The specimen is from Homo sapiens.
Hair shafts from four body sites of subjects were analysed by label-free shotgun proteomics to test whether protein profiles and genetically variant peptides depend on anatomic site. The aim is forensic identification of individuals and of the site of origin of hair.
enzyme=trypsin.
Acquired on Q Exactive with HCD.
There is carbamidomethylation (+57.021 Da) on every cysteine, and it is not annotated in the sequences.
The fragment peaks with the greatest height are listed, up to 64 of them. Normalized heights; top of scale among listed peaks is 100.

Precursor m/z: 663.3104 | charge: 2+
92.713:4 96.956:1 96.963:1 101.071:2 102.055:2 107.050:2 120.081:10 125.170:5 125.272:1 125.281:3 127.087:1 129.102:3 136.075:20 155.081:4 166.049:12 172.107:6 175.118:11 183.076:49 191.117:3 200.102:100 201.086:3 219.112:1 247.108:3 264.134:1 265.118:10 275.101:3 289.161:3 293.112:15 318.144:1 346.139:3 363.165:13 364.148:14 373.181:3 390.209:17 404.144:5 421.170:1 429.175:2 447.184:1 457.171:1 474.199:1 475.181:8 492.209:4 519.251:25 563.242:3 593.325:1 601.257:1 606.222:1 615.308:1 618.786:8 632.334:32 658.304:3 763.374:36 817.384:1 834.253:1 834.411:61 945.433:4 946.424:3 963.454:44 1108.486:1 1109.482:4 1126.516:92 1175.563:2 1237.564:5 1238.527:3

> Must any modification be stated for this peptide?
None.

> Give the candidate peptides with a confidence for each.
AQYEAMLETNR
Certainty: almost certain

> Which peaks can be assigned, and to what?
175.118 → y1
289.161 → y2
390.209 → y3
519.251 → y4
632.334 → y5
763.374 → y6
834.411 → y7
963.454 → y8
1126.516 → y9
200.102 → b2
363.165 → b3
492.209 → b4
563.242 → b5
373.181 → y3-NH3
615.308 → y5-NH3
817.384 → y7-NH3
946.424 → y8-NH3
1109.482 → y9-NH3
618.786 → y10-H2O++
183.076 → b2-NH3
346.139 → b3-NH3
474.199 → b4-H2O
475.181 → b4-NH3
172.107 → a2
201.086 → EA internal
265.118 → YE-CO internal
275.101 → YE-H2O internal
293.112 → YE internal
364.148 → YEA internal
421.170 → QYE internal
101.071 → Q immonium
102.055 → E immonium
136.075 → Y immonium

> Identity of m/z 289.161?
The peak at m/z 289.161 comes from y2, that is, the last 2 residues (NR), charge 1+.